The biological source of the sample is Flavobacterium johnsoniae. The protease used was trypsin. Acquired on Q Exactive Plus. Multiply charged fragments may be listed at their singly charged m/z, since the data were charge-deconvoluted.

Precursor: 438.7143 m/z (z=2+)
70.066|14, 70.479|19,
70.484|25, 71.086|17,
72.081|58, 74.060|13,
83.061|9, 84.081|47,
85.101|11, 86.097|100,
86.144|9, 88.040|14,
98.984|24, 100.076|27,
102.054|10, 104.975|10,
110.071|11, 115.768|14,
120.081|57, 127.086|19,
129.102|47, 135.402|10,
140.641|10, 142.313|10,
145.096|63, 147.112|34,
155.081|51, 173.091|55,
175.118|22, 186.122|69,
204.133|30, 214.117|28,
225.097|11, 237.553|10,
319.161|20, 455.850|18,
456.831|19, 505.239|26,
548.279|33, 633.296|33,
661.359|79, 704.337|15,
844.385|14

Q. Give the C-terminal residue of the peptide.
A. That is lysine (K).

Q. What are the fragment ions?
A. 74.06 (T immonium), 84.08 (K-NH3 immonium), 88.04 (D immonium), 129.10 (y1-H2O), 145.10 (a2), 147.11 (y1), 155.08 (b2-H2O), 173.09 (b2), 186.12 (y2-H2O), 204.13 (y2), 319.16 (y3), 505.24 (y4), 633.30 (y6), 704.34 (y7)

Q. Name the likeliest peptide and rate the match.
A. ATAGAWDGK
Estimated confidence: 99%
Other possibilities: none in contention

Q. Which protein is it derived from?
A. beta-galactosidase (BKM63_11295, A0A1J7BU21), residues 501 to 509.

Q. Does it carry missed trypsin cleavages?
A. The peptide contains none.

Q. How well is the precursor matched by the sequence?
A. Referenced to the computed m/z of 438.7141, the error is +0.4 ppm.